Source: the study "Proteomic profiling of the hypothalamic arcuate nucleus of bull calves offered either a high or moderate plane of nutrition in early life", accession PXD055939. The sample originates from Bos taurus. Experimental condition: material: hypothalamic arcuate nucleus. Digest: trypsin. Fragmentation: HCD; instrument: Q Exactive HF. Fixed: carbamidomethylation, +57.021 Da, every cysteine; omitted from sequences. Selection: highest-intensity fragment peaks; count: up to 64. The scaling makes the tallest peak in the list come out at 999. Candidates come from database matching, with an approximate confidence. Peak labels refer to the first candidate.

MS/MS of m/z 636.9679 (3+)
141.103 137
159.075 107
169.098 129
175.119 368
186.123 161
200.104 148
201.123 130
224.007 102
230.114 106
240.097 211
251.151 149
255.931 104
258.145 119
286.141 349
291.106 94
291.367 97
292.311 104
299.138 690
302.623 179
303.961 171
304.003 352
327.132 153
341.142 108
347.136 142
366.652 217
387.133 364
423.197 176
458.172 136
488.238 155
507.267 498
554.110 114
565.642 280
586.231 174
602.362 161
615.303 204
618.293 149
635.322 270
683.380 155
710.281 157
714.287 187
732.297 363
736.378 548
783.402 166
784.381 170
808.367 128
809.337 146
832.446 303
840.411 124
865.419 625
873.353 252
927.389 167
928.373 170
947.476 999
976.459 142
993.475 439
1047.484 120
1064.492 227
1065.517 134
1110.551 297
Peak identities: y1 175.119; y4 507.267; y5 635.322; y6 736.378; y7 865.419; y8 993.475; y9 1064.492; b6 732.297; y5-NH3 618.293; y8-NH3 976.459; y8-H2O^2 488.238; y9-NH3 1047.484; b2-H2O 240.097; b3-H2O 387.133; b4-H2O 458.172; b5-H2O 586.231; b6-H2O 714.287; a2 230.114; internal-QM(+15.99)A 347.136
Sequences that fit:
  EQM(+15.99)AQQLAQETQGFQR	0.99
Elemental formula: C78H125N25O29S
Mass error: +1.2 ppm
Bond coverage: 8 of 15
Protein: Plectin (PLEC, A0A3Q1MRS3)
Protein positions: 2518-2533
Organism: Bos taurus
Neutral mass: 1907.882 Da
Stretches of unproven order: E1-Q6, G13-Q15